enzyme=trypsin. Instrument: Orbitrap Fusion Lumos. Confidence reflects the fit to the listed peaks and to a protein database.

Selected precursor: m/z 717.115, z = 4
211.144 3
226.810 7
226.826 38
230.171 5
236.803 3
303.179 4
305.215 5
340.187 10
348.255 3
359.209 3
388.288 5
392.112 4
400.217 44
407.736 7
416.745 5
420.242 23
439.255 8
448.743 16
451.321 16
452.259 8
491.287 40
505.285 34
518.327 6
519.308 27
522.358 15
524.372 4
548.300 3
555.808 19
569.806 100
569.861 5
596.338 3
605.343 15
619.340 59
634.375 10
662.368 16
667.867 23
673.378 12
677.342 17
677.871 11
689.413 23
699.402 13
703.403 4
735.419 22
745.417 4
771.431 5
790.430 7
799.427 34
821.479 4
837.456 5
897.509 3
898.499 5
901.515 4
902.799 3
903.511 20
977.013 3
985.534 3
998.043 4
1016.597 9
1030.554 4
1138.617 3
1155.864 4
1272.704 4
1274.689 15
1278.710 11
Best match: (tmtpro)-LTDTPAIVSTDADEM(ox)STQM(ox)AK(tmtpro) (good)
Mods: a TMTpro tag on the N-terminus, oxidation on M15, oxidation on M19 and a TMTpro tag on K21 | Elemental formula: C107[13C]14H203N25[15N]4O45S2 | Monoisotopic mass: 2864.4280 Da | Explained intensity: 12% | Measured neutral mass: 2864.431 Da
Assigned peaks:
211.144 3 ?
226.810 7 ?
226.826 38 ?
230.171 5 ?
236.803 3 ?
303.179 4 ?
305.215 5 tag ion
340.187 10 ?
348.255 3 ?
359.209 3 ?
388.288 5 ?
392.112 4 ?
400.217 44 ?
407.736 7 ?
416.745 5 ?
420.242 23 ?
439.255 8 ?
448.743 16 ?
451.321 16 y1
452.259 8 ?
491.287 40 ?
505.285 34 ?
518.327 6 ?
519.308 27 ?
522.358 15 y2
524.372 4 ?
548.300 3 ?
555.808 19 ?
569.806 100 ?
569.861 5 ?
596.338 3 ?
605.343 15 ?
619.340 59 ?
634.375 10 b3
662.368 16 ?
667.867 23 ?
673.378 12 ?
677.342 17 ?
677.871 11 ?
689.413 23 ?
699.402 13 ?
703.403 4 ?
735.419 22 b4
745.417 4 ?
771.431 5 ?
790.430 7 ?
799.427 34 ?
821.479 4 ?
837.456 5 ?
897.509 3 ?
898.499 5 y5
901.515 4 ?
902.799 3 ?
903.511 20 b6
977.013 3 ?
985.534 3 y6
998.043 4 ?
1016.597 9 b7
1030.554 4 ?
1138.617 3 ?
1155.864 4 ?
1272.704 4 ?
1274.689 15 ?
1278.710 11 ?